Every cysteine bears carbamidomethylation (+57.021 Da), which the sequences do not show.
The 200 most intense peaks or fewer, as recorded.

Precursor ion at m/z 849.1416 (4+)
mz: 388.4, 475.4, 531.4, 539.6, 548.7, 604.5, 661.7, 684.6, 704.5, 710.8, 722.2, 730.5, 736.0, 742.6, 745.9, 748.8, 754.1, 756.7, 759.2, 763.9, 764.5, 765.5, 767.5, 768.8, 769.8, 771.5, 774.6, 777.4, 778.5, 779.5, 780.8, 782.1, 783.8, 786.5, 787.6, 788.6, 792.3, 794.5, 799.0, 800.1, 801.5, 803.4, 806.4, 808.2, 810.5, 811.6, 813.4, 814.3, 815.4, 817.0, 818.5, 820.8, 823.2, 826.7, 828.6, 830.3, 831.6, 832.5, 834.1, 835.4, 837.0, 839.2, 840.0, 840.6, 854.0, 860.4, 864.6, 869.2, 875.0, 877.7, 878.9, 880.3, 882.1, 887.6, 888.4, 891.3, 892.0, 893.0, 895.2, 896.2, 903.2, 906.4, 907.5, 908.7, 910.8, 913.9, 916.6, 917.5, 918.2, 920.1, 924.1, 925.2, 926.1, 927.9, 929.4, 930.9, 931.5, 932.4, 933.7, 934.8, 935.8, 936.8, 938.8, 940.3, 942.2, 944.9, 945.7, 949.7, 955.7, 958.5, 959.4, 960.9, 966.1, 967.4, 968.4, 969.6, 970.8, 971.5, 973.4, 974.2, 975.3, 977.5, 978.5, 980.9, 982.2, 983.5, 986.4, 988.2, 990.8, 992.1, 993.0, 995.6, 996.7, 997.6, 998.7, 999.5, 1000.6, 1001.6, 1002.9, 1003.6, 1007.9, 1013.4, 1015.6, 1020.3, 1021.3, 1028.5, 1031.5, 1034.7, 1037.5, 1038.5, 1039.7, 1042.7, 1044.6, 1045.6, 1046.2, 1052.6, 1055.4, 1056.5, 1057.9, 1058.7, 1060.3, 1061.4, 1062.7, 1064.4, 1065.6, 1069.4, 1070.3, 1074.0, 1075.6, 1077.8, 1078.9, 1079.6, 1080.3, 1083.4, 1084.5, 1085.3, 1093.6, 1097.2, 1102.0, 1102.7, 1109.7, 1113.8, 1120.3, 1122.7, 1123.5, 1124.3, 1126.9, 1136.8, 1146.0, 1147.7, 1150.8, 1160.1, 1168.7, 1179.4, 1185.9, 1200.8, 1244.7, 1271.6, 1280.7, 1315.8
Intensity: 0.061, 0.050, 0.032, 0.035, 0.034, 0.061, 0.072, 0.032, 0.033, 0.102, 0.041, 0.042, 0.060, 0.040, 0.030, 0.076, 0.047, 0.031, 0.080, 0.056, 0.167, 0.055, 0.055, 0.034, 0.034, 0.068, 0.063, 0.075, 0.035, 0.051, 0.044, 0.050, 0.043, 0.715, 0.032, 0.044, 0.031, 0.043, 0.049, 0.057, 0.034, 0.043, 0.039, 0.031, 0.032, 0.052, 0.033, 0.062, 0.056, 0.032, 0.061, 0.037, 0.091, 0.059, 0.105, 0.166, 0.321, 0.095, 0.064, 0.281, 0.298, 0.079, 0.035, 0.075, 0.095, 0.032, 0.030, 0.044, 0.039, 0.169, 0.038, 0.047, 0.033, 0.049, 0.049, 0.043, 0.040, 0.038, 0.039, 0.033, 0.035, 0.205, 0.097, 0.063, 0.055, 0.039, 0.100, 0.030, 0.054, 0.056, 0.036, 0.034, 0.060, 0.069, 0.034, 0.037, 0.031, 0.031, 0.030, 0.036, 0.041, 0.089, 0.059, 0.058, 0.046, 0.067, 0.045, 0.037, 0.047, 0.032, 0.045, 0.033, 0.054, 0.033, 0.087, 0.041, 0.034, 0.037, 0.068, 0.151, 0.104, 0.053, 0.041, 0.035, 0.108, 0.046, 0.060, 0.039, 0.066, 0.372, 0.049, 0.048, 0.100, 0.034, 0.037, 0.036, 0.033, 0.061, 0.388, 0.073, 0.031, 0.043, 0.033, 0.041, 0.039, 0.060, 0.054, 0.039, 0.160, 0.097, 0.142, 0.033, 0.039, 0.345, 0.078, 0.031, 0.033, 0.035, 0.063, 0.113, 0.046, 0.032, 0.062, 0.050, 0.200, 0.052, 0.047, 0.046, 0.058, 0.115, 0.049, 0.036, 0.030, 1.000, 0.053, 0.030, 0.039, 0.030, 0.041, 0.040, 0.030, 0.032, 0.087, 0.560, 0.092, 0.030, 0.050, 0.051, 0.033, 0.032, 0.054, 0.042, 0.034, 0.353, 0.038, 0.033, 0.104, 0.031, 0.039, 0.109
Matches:
1. NHGVVACGTTVEEAWHYAFNIMAACESQIK, probability 0.99
Modified residues: only the fixed ones
Elemental formula: C147H221N41O46S3
Calculated mass: 3392.5377 Da
Precursor mass error: -0.1 ppm
Intensity explained: 38%
Bonds covered: 10 of 29
Neutral mass: 3392.537 Da
Residues whose order the peaks leave open: N1-A18, C25-S27
Annotated peaks:
710.8 → b19 3+
764.5 → y6
765.5 → y6 M+1
786.5 → b21 3+
830.3 → b22 3+
835.4 → y7
854.0 → b23 3+
877.7 → b24 3+
906.4 → y8
907.5 → y8 M+1
992.1 → b18 2+
1002.9 → b27 3+
1037.5 → y9
1038.5 → y9 M+1
1045.6 → b28 3+
1065.6 → b19 2+
1083.4 → b29 3+
1122.7 → b20 2+
1179.4 → b21 2+
1244.7 → b22 2+
1315.8 → b24 2+

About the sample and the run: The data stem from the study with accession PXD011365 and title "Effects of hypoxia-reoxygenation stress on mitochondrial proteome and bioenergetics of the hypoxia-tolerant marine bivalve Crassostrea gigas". The sample was prepared from Magallana gigas. Peptides were generated by digestion with trypsin. MS2 resolution: low (0.5 m/z tolerance).